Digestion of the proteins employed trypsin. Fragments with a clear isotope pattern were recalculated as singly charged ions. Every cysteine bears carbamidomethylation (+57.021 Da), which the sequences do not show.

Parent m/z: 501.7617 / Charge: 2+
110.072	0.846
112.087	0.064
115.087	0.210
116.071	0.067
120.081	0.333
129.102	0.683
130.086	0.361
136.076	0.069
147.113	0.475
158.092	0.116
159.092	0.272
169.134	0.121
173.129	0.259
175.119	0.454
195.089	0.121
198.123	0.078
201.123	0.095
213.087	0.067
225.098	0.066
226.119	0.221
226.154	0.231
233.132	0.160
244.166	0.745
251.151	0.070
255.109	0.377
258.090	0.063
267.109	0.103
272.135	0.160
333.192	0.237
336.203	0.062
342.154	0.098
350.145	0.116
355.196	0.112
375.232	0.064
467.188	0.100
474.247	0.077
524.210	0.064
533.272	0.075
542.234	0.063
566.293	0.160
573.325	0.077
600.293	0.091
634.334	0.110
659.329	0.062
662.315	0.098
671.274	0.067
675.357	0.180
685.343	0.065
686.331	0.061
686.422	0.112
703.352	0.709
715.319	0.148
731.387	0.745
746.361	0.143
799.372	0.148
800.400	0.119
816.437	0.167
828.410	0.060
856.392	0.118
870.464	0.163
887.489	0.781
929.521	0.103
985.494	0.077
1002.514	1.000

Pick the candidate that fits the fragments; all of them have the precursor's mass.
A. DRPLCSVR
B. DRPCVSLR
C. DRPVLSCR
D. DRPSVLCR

B, i.e. DRPCVSLR.

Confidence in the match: 99%
Annotated peaks: Imm-R-NH3 (112.09), y1-NH3 (158.09), y1 (175.12), b2-NH3 (255.11), b2 (272.14), y3 (375.23), y5 (634.33), b6 (715.32), y6 (731.39), b7 (828.41), y7-NH3 (870.46), y7 (887.49), precursor (1002.51)